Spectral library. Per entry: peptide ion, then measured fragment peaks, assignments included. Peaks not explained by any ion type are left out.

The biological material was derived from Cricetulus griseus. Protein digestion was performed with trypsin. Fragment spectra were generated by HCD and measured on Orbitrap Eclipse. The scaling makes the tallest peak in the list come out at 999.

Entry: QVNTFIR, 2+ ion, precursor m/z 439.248
101.071,211 <a1>
120.081,368 <immonium F>
175.119,999 <y1>
200.139,308 <a2>
210.123,169 <b2-H2O>
228.135,170 <b2>
288.203,799 <y2>
430.242,865 <prec-H2O 2+>
435.270,359 <y3>
536.322,208 <y4>
650.365,757 <y5>
749.443,221 <y6>
Confidence: secure

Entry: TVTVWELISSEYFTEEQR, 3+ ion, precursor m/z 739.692
159.092,200 <immonium W>
173.128,837 <a2>
175.118,209 <y1>
201.124,456 <b2>
217.083,130 <int. SE>
249.124,112 <int. FT>
284.159,150 <b3-H2O>
302.171,156 <b3>
303.177,216 <y2>
316.127,226 <int. WE>
383.227,147 <b4-H2O>
412.188,88 <int. YFT>
429.214,179 <int. WEL>
432.219,226 <y3>
516.247,217 <int. TVWE>
561.263,473 <y4>
662.307,999 <y5>
809.378,958 <y6>
811.435,306 <b7-H2O>
829.441,235 <b7>
942.533,113 <b8>
972.435,762 <y7>
1101.485,348 <y8>
1188.518,376 <y9>
1275.546,637 <y10>
1388.630,212 <y11>
Confidence: secure

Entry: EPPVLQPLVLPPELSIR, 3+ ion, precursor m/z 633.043
169.133,99 <int. PV-CO>
175.119,120 <y1>
183.148,156 <int. PL-CO>
197.127,86 <int. PV>
201.124,60 <int. LS>
209.090,123 <b2-H2O>
211.142,108 <int. PL>
227.101,48 <b2>
310.212,91 <int. PVL>
357.709,141 <y6 2+>
405.213,138 <b4-H2O>
406.236,513 <y7 2+>
438.267,85 <int. PVLQ>
488.313,77 <y4>
518.293,184 <b5-H2O>
535.319,111 <int. PPVLQ>
646.344,118 <b6-H2O>
714.412,368 <y6>
811.465,999 <y7>
924.547,177 <y8>
973.566,130 <b9>
1023.609,85 <y9>
1024.612,87 <y9 isotope>
Confidence: secure

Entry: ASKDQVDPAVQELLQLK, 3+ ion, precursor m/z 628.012
169.097,225 <int. PA>
228.134,145 <int. QV>
242.150,108 <int. LQ>
260.197,215 <y2>
268.163,102 <int. PAV>
284.122,125 <int. DPA>
355.236,131 <int. LLQ>
370.246,105 <y3-H2O>
371.233,120 <y3-NH3>
372.679,124 <b7 2+>
384.190,89 <b4-H2O>
388.255,227 <y3>
421.208,123 <b8 2+>
427.259,150 <y7-H2O 2+>
436.268,167 <y7 2+>
456.724,140 <b9 2+>
484.276,132 <int. QELL>
501.340,389 <y4>
506.262,79 <b10 2+>
530.255,159 <b5>
569.840,312 <y10 2+>
614.422,350 <y5>
622.337,259 <prec-NH3 3+>
725.444,91 <y6-H2O>
726.341,116 <b7-H2O>
743.464,666 <y6>
854.498,394 <y7-NH3>
871.525,686 <y7>
912.441,999 <b9>
970.581,370 <y8>
1011.510,143 <b10>
1041.625,113 <y9>
1138.673,138 <y10>
Confidence: secure

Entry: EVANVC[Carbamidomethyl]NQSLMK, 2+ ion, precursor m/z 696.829
147.112,394 <y1>
186.087,365 <int. AN>
186.124,75 <int. NV-CO>
201.123,793 <a2>
211.108,151 <b2-H2O>
214.119,64 <int. NV>
229.118,356 <b2>
278.154,190 <y2>
282.145,118 <b3-H2O>
285.156,105 <int. VAN>
300.156,82 <b3>
391.237,90 <y3>
396.189,117 <b4-H2O>
397.172,69 <b4-NH3>
414.198,145 <b4>
478.268,158 <y4>
495.251,187 <b5-H2O>
606.332,128 <y5>
687.822,69 <prec-H2O 2+>
720.369,311 <y6>
863.374,88 <y7-NH3>
880.398,999 <y7>
979.469,439 <y8>
1093.510,399 <y9>
1147.523,64 <y10-NH3>
1164.549,464 <y10>
Confidence: secure